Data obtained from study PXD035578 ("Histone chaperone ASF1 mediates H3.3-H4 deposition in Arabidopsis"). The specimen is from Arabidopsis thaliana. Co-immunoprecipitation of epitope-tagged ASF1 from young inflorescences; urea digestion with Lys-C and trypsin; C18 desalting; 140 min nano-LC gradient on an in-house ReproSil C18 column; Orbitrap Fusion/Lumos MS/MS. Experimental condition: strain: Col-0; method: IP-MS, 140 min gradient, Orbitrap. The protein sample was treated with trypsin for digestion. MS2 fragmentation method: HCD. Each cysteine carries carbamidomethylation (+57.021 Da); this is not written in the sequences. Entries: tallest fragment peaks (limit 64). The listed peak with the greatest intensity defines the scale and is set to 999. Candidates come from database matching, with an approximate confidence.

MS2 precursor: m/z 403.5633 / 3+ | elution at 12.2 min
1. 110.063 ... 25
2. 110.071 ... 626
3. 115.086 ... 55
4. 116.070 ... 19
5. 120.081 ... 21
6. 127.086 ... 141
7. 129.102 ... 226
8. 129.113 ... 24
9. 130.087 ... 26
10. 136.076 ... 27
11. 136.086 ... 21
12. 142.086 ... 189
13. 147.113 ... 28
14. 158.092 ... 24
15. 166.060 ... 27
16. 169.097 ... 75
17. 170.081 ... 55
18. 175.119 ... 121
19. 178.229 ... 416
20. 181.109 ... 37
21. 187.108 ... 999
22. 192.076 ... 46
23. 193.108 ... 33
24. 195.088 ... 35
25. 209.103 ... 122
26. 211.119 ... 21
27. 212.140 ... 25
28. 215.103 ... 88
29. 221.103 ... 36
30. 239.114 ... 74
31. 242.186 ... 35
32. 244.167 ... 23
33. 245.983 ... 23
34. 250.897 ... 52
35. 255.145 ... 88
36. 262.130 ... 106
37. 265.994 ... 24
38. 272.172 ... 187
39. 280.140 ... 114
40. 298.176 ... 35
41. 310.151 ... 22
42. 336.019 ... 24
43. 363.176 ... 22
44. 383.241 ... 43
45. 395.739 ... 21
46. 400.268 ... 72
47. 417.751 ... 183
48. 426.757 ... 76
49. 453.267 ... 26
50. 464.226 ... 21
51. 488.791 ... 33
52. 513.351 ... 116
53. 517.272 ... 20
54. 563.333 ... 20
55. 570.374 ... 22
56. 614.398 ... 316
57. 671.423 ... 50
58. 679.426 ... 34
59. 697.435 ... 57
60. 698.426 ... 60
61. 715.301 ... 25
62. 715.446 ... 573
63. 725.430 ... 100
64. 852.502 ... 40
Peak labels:
| m/z | ion |
|---|---|
| 175.119 | y1+ +R |
| 272.172 | y2+ +P |
| 400.268 | y3+ +K |
| 513.351 | y4+ +L |
| 614.398 | y5+ +T |
| 715.446 | y6+ +T |
| 852.502 | y7+ +H |
| 426.757 | y7++ |
| 215.103 | b2+ +DV |
| 158.092 | y1-NH3+ |
| 255.145 | y2-NH3+ |
| 383.241 | y3-NH3+ |
| 697.435 | y6-H2O+ |
| 698.426 | y6-NH3+ |
| 417.751 | y7-H2O++ |
| 453.267 | y8-H2O++ |
| 488.791 | y9-H2O++ |
| 187.108 | a2+ |
| 181.109 | internal-AH-CO |
| 209.103 | internal-AH |
| 211.119 | internal-HT-CO |
| 221.103 | internal-HT-H2O |
| 239.114 | internal-HT |
| 242.186 | internal-LK |
| 280.140 | internal-AAH |
| 310.151 | internal-AHT |
| 110.071 | immonium H |
| 129.113 | immonium R |
Candidates, best first:
- DVAAHTTLKPR, 0.99
Modifications: none | Precursor mass error: +0.6 ppm | Share of listed intensity explained: 67% | Observed mass: 1207.668 Da